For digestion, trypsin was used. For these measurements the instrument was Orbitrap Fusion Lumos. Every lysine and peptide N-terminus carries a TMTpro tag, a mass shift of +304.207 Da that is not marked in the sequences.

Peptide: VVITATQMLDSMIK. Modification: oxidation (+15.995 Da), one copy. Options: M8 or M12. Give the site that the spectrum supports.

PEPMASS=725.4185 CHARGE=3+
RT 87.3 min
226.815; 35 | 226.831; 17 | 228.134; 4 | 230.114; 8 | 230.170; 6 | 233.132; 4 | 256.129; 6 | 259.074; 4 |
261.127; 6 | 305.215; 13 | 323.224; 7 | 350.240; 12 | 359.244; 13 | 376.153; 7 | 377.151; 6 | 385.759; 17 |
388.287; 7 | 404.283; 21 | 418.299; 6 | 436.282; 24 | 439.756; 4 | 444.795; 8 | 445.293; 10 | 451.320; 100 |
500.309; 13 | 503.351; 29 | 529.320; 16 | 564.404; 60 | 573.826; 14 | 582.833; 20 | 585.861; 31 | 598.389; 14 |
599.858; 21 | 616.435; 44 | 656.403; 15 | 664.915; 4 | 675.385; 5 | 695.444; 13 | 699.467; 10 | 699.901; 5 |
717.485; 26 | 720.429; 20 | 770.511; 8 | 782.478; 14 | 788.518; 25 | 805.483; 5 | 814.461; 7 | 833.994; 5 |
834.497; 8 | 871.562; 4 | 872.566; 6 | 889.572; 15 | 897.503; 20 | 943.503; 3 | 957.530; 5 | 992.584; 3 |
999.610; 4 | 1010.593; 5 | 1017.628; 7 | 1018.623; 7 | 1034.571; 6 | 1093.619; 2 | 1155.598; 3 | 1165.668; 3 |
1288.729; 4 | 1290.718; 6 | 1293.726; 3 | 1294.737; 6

A modification at M8 accounts for y3 at 695.444, y4 at 782.478 and y5 at 897.503, whereas one at M12 does not. The peptide is VVITATQM[Oxidation]LDSMIK, with the modification on M8.

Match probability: 0.99
Peak labels:
451.320,y1
564.404,y2
695.444,y3
782.478,y4
897.503,y5
1010.593,y6
404.283,b1
503.351,b2
616.435,b3
717.485,b4
788.518,b5
889.572,b6
1017.628,b7
992.584,y6-H2O
1093.619,y7-CH4SO
699.467,b4-H2O
770.511,b5-H2O
871.562,b6-H2O
999.610,b7-H2O
230.114,int(TQ)
233.132,int(M[Oxidation]L-CO)
261.127,int(M[Oxidation]L)
376.153,int(M[Oxidation]LD)
377.151,int(TQM[Oxidation])
305.215,tag ion
1018.623,b7 13C